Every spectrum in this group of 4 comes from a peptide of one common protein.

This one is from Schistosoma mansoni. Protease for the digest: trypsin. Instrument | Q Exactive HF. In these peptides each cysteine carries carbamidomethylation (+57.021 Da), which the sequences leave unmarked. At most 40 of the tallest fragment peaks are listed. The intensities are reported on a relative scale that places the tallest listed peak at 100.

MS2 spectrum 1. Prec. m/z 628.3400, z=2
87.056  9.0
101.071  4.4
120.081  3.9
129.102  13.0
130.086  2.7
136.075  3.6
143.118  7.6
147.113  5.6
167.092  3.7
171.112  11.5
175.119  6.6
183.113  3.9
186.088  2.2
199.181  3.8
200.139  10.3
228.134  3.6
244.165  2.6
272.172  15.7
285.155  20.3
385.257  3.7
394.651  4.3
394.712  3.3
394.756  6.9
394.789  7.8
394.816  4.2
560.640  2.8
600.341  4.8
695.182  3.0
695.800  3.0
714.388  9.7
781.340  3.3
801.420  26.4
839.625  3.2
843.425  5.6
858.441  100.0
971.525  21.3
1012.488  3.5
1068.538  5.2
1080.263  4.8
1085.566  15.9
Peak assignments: 175.119 y1 +R, 272.172 y2 +P, 385.257 y3 +I, 600.341 y5 +SQ, 714.388 y6 +N, 801.420 y7 +S, 858.441 y8 +G, 971.525 y9 +L, 1085.566 y10 +N, 171.112 b2 +VA, 285.155 b3 +N, 1068.538 y10-NH3, 143.118 a2, 186.088 int AN, 200.139 int NL-CO, 228.134 int NL, 87.056 N immonium, 101.071 Q immonium
Proposed peptide: VANLGSNSQIPR
Probability: 0.99

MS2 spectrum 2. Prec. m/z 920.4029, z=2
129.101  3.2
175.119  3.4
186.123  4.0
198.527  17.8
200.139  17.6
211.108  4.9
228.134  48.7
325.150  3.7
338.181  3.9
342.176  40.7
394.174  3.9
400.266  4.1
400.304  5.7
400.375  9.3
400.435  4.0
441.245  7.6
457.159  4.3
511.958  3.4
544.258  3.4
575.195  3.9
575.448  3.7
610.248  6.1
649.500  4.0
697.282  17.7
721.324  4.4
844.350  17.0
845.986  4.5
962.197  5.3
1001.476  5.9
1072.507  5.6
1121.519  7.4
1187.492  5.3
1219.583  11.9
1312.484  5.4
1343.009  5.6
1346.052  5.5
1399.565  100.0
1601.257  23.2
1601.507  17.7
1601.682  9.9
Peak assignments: 394.174 y3 +CSK, 610.248 y5 +TD, 697.282 y6 +S, 844.350 y7 +F, 1187.492 y10 +DEV, 1399.565 y12 +PD, 228.134 b2 +NL, 342.176 b3 +N, 441.245 b4 +V, 129.101 y1-H2O, 211.108 b2-NH3, 325.150 b3-NH3, 200.139 a2, 457.159 int PDDE
Proposed peptide: NLNVPDDEVFSTDCSK
Probability: 0.99

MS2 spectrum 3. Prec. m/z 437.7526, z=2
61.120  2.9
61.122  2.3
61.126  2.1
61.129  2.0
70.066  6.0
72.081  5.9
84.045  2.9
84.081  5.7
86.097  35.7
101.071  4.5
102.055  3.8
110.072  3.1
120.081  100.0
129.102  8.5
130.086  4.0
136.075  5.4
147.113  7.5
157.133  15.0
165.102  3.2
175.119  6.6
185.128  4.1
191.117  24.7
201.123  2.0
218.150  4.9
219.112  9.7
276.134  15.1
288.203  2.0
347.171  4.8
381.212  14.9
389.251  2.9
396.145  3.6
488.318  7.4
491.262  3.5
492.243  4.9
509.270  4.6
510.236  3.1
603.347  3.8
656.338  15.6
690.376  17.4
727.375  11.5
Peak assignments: 175.119 y1 +R, 389.251 y3 +LT, 488.318 y4 +V, 603.347 y5 +D, 690.376 y6 +S, 185.128 b2 +AL, 157.133 a2, 72.081 V immonium, 86.097 L/I immonium
Proposed peptide: ALSDVLTR
Probability: 0.99
Likely also present: FAFQYAK/2 at m/z 437.73, with 147.113 y1, 218.150 y2, 219.112 b2, 381.212 y3, 509.270 y4, 656.338 y5, 727.375 y6

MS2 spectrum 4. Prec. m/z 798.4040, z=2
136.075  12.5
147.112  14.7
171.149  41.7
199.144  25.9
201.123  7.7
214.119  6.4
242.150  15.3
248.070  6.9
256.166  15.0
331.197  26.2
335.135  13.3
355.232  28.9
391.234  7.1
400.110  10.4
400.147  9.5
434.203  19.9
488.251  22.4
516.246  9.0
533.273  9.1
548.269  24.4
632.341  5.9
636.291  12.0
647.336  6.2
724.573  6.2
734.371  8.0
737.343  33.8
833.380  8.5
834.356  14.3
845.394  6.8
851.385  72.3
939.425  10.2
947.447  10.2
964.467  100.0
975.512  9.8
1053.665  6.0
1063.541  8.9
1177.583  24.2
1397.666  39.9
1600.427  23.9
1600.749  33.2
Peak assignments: 147.112 y1 +K, 636.291 y6, 737.343 y7 +T, 851.385 y8 +N, 964.467 y9 +I, 1063.541 y10 +V, 1177.583 y11 +N, 1397.666 y13 +GY, 199.144 b2 +VV, 256.166 b3 +G, 533.273 b5 +YN, 632.341 b6 +V, 833.380 y8-H2O, 834.356 y8-NH3, 947.447 y9-NH3, 516.246 b5-NH3, 171.149 a2, 214.119 int NV, 335.135 int GYN, 434.203 int VGYN, 136.075 Y immonium
Proposed peptide: VVGYNVINTSNNSSK
Probability: 0.99

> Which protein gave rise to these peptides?
Putative multiple pdz domain protein (A0A3Q0KQL5).